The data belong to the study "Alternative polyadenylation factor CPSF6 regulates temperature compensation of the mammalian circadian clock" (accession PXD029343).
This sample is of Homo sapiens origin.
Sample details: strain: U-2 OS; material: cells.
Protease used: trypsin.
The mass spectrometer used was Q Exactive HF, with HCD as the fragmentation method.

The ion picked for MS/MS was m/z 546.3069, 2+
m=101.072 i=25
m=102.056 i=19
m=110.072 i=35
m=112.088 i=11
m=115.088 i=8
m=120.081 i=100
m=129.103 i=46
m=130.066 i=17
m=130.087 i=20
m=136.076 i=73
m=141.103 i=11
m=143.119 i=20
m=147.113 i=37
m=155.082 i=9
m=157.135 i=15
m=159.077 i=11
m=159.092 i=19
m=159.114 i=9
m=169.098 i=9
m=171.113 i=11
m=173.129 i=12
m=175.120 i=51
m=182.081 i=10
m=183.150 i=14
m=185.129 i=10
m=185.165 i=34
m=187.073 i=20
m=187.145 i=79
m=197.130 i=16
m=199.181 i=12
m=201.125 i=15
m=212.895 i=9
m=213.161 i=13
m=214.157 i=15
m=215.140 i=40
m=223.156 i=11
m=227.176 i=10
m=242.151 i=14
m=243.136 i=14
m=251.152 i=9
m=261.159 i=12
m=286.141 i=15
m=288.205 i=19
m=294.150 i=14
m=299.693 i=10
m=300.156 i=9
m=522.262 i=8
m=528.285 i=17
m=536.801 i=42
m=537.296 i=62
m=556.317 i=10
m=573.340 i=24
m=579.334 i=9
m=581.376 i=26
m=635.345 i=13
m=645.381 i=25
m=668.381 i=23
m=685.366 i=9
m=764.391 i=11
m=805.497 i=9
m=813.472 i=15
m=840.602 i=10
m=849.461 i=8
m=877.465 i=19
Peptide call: TLLELLDM[Oxidation]K
Assignment confidence: 99%
Theoretical neutral mass: 1090.5944 Da | Error: +4.4 ppm | Explained intensity: 30% | Bond coverage: 6 of 8 | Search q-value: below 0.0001 | Precursor neutral mass: 1090.599 Da
Peaks accounted for:
- 147.113: y1
- 294.150: y2
- 522.262: y4
- 635.345: y5
- 764.391: y6
- 877.465: y7
- 215.140: b2
- 129.103: y1-18
- 130.087: y1-17
- 813.472: y7-64
- 197.130: b2-18
- 187.145: a2
- 537.296: p-18^2
- 102.056: imm E